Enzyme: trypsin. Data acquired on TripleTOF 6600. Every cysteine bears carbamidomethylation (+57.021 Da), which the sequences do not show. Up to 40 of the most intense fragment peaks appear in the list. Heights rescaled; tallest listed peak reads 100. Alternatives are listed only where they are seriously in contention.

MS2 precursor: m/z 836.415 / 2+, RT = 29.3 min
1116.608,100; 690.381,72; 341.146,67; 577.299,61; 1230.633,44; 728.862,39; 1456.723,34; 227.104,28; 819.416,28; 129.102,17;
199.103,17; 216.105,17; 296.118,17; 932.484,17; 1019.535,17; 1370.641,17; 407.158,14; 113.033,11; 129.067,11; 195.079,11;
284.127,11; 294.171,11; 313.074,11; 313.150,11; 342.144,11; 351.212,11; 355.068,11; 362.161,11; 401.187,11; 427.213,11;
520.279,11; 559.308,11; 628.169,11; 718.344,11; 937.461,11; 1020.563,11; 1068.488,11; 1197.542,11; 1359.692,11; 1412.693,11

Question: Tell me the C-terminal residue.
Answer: Lysine, i.e. K.

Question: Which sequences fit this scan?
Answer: TNPENPSIELGPEFK [confident]

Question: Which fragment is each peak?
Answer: 129.102 is y1-H2O | 227.104 is int. PE | 296.118 is b3-NH3 | 313.150 is b3 | 341.146 is int. NPE | 520.279 is y4 | 577.299 is y5 | 690.381 is y6 | 728.862 is y13^2+ | 819.416 is y7 | 1019.535 is y9 | 1116.608 is y10 | 1230.633 is y11 | 1359.692 is y12 | 1456.723 is y13

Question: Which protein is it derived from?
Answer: UTP--glucose-1-phosphate uridylyltransferase (LOC101489484, A0A1S2XKM3), residues 388 to 402.

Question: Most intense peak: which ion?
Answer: The peak at m/z 1116.608 comes from y10, that is, the last 10 residues (PSIELGPEFK), charge 1+.

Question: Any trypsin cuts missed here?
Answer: It has none.